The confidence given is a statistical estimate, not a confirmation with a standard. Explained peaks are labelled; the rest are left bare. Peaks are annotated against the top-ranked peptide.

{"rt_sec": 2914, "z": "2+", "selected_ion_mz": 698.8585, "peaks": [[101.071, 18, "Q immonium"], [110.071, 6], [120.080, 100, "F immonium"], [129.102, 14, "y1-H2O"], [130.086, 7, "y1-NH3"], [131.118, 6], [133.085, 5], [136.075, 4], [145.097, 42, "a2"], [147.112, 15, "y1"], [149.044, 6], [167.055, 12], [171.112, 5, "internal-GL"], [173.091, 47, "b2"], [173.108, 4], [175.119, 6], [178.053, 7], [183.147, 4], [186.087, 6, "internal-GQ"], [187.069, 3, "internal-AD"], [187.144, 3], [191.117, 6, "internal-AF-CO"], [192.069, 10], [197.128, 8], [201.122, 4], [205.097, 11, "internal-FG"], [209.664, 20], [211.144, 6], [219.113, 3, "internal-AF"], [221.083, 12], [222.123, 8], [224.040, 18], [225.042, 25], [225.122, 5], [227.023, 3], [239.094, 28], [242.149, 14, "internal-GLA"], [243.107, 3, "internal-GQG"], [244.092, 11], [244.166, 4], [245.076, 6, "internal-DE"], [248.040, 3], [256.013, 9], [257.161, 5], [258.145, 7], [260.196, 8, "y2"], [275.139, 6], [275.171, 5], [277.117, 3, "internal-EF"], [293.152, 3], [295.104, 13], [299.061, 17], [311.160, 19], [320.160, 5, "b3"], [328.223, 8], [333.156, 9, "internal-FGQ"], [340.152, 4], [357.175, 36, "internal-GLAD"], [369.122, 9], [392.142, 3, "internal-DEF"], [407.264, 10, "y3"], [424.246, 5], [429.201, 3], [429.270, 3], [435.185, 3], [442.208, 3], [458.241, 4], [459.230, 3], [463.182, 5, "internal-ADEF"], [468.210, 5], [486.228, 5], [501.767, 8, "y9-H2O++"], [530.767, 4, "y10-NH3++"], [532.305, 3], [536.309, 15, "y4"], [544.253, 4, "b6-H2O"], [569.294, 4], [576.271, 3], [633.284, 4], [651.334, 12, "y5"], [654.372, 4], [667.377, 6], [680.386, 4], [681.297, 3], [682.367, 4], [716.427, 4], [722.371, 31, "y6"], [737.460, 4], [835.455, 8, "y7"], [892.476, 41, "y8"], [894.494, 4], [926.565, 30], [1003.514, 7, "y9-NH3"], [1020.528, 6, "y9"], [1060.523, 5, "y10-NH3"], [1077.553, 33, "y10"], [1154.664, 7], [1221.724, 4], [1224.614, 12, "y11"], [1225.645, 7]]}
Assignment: TAFGQGLADEFIK - 99%
Cleavages seen: 11 of 12
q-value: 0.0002
Neutral mass: 1395.702 Da
Order not shown by the fragments: T1-A2

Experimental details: Protease used: trypsin. What were the spectra measured on? Q Exactive HF.